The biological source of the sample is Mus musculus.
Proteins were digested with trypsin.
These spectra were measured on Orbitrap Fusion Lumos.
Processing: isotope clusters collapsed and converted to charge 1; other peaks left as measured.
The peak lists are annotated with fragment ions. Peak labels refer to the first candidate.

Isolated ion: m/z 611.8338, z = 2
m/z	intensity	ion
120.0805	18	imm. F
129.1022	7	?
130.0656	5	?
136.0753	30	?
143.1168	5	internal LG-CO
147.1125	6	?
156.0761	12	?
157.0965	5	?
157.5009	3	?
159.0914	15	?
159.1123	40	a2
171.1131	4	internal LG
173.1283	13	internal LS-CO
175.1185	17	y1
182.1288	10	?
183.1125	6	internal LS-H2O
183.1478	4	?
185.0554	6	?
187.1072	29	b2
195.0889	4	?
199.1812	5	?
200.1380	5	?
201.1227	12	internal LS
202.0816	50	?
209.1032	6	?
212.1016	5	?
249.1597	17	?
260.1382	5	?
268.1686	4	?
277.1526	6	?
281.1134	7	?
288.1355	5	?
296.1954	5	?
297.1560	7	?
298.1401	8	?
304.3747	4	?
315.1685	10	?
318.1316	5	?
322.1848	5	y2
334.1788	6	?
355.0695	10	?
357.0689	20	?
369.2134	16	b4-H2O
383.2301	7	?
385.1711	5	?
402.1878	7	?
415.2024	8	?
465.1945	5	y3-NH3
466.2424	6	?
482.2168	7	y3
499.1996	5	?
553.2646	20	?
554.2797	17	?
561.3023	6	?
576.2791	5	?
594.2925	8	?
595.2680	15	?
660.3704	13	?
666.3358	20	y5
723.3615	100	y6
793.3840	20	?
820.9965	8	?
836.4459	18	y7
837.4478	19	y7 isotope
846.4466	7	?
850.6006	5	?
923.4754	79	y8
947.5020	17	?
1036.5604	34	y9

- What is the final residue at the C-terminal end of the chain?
  Arginine, i.e. R.

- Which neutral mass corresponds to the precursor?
  The expression (m/z − 1.00728) × 2 evaluates to 1221.653 Da.

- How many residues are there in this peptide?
  Residues: 11.

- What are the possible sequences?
  1. SVLSLGLAC[Carbamidomethyl]FR	almost certain

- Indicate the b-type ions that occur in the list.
  b2.

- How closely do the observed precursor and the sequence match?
  Calculation gives m/z 611.8343, hence an error of -0.8 ppm.